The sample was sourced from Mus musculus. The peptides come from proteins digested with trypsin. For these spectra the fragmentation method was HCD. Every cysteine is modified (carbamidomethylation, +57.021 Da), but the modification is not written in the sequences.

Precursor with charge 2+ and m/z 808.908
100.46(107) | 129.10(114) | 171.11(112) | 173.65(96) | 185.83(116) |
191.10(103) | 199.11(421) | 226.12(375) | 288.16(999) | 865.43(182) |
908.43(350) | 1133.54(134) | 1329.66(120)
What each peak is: no ion series assigned
Best candidate: unidentified
Measured neutral mass: 1615.801 Da